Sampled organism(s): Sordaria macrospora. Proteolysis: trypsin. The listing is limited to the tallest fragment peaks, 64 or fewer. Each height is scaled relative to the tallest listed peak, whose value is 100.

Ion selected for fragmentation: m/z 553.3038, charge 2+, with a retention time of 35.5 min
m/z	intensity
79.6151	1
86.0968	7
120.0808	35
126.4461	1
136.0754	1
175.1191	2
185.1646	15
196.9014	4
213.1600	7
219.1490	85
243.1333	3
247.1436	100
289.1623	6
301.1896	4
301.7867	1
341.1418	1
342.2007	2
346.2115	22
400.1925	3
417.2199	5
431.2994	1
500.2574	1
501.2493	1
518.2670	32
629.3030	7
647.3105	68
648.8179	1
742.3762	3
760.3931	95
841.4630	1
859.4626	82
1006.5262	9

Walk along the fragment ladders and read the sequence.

The precursor is at m/z 553.3038, its charge is 2+, and its neutral mass is 1104.593 Da.

We read the y series from the C-terminus, starting from water plus a proton (19.018):
y1 175.1191: +156.1013 = R
y? 289.1623: +114.0432 = maybe N, or G + G
y? 417.2199: +128.0576 = Q
y? 518.2670: +101.0471 = T
y? 647.3105: +129.0435 = E
y? 760.3931: +113.0826 = L/I
y? 859.4626: +99.0695 = V
y? 1006.5262: +147.0636 = F
End of the y ladder to MH+: 99.07 = V

From the N-terminus, the b series, with one proton (1.007) as its origin:
b2 247.1436: +246.1363 = maybe F + V; order not shown
b3 346.2115: +99.0679 = V

Result: VFVLETQ[114.0432]R, incomplete where a mass is shown. L = Leu or Ile.

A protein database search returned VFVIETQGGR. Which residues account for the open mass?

- GG: calculated 114.043, observed 114.0432
Whole peptide: calculated 1104.593 Da, measured 1104.593.

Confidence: very strong, 99%
Identified fragments: Imm-L/I = 86.0968, Imm-F = 120.0808, y1+ = 175.1191, int VI-CO = 185.1646, int VI = 213.1600, a2+ = 219.1490, int IE = 243.1333, b2+ = 247.1436, y3+ = 289.1623, int VIE = 342.2007, b3+ = 346.2115, y4-NH3+ = 400.1925, y4+ = 417.2199, y5-H2O+ = 500.2574, y5+ = 518.2670, y6-H2O+ = 629.3030, y6+ = 647.3105, y7-H2O+ = 742.3762, y7+ = 760.3931, y8+ = 859.4626, y9+ = 1006.5262